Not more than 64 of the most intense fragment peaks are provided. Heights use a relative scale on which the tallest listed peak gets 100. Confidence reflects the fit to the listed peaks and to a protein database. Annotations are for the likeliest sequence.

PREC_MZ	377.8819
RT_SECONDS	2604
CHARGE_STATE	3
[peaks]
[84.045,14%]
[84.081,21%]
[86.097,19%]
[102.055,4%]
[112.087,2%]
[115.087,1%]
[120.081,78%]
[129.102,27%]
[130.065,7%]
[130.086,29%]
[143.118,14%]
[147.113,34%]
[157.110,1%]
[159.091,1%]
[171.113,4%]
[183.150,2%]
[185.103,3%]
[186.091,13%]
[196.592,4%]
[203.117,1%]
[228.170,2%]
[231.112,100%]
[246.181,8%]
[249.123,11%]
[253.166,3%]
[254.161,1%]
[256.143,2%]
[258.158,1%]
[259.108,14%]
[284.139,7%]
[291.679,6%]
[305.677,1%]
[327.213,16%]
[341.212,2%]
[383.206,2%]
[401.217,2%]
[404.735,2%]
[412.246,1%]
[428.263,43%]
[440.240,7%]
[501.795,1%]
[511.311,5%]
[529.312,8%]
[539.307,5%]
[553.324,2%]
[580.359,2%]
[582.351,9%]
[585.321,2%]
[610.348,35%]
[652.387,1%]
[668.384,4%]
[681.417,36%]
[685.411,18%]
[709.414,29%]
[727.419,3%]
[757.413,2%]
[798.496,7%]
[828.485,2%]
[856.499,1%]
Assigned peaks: 147.113: y1; 246.181: y2; 529.312: y4; 685.411: y5; 798.496: y6; 428.263: y7^2+; 501.795: y8^2+; 129.102: y1-H2O; 130.086: y1-NH3; 228.170: y2-H2O; 668.384: y5-NH3; 259.108: b2-H2O; 102.055: a1; 249.123: a2; 143.118: int(GI-CO); 171.113: int(GI); 254.161: int(RP); 256.143: int(PW-CO); 284.139: int(PW); 327.213: int(GIR); 383.206: int(PWV); 440.240: int(RPW); 539.307: int(RPWV); 553.324: int(IRPW); 84.045: immonium E-H2O; 84.081: immonium K-NH3; 86.097: immonium L/I; 112.087: immonium R-NH3; 120.081: immonium F; 159.091: immonium W
Proposed sequence: EFGIRPWVK, 0.99
Monoisotopic mass: 1130.6237 Da
Error: +0.2 ppm
Explained intensity: 59%
Backbone bonds with an ion: 7 of 8
Protein: Carbamoyl phosphate synthase arginine-specific large chain, mitochondrial (SMACR_04331, A0A8S9A1H8)
Location: 557-565
Precursor neutral mass: 1130.624 Da

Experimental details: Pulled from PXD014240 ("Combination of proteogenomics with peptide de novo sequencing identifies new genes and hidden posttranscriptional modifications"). Biological source: Sordaria macrospora. The protein sample was treated with trypsin for digestion.